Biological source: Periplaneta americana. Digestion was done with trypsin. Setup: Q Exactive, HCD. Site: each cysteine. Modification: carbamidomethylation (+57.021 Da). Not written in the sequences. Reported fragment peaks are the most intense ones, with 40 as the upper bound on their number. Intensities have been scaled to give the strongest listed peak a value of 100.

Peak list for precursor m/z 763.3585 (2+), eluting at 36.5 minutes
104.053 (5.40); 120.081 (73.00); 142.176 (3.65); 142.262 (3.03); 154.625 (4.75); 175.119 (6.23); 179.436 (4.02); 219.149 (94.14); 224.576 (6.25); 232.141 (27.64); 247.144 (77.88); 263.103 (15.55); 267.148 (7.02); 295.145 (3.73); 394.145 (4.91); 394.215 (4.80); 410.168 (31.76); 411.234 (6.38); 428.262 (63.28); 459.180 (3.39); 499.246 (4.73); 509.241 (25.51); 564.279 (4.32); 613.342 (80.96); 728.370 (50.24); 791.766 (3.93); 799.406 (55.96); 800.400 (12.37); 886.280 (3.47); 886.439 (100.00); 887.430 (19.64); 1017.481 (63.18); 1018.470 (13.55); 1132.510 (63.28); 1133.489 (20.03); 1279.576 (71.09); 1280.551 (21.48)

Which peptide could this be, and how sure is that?
VFFDMSADGQPVGR
Conf.: almost certain
Alternatives: none in contention

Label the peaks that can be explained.
- 175.12: y1 +R
- 232.14: y2 +G
- 428.26: y4 +PV
- 613.34: y6 +GQ
- 728.37: y7 +D
- 799.41: y8 +A
- 886.44: y9 +S
- 1017.48: y10 +M
- 1132.51: y11 +D
- 1279.58: y12 +F
- 247.14: b2 +VF
- 394.22: b3 +F
- 509.24: b4 +D
- 411.23: y4-NH3
- 219.15: a2
- 263.10: int. FD
- 267.15: int. FF-CO
- 295.15: int. FF
- 394.15: int. FDM
- 410.17: int. FFD
- 104.05: imm. M
- 120.08: imm. F

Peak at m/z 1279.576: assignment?
At m/z 1279.576: y12, corresponding to the last 12 residues (FDMSADGQPVGR), charge 1+.

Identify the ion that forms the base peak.
m/z 886.439, ion y9, the last 9 residues (SADGQPVGR), charge 1+.

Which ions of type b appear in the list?
b2, b3 and b4.